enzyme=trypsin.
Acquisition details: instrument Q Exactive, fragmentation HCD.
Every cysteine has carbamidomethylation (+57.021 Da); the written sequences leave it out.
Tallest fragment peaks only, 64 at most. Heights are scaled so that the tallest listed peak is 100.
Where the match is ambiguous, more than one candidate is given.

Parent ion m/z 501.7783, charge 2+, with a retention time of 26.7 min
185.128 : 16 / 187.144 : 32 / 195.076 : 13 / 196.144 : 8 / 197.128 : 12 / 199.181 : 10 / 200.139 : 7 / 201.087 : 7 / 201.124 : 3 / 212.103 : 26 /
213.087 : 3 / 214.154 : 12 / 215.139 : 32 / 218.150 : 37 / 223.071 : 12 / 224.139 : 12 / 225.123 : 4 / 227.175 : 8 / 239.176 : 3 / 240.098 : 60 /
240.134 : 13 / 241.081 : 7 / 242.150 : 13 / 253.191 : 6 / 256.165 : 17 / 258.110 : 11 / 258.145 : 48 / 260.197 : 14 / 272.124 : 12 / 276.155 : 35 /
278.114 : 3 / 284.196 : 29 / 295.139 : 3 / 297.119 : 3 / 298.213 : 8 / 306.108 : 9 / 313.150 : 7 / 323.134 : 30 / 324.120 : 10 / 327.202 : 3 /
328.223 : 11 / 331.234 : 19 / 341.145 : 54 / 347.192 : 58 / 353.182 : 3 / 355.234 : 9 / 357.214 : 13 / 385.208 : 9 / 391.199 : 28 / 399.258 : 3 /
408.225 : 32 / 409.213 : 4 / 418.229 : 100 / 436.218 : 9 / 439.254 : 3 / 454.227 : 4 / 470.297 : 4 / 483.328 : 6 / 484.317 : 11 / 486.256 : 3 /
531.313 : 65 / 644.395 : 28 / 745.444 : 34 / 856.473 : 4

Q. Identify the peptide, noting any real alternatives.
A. EQTLIAAEK (confidence 99%)

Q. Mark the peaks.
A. internal IA = 185.13, internal TL-CO = 187.14, internal TL-H2O = 197.13, internal LI-CO = 199.18, internal AE = 201.09, internal TL = 215.14, internal LI = 227.18, b2-H2O = 240.10, b2-NH3 = 241.08, internal IAA = 256.17, b2 = 258.11, y2-H2O = 258.15, internal AAE = 272.12, y2 = 276.16, internal LIA = 298.21, internal TLI = 328.22, b3-H2O = 341.15, y3 = 347.19, internal IAAE = 385.21, internal TLIA = 399.26, y4 = 418.23, b4-H2O = 454.23, y5 = 531.31, y6 = 644.40, y7 = 745.44, y8-NH3 = 856.47

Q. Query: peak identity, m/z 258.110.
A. The m/z 258.110 peak is b2, meaning the first 2 residues (EQ), charge 1+.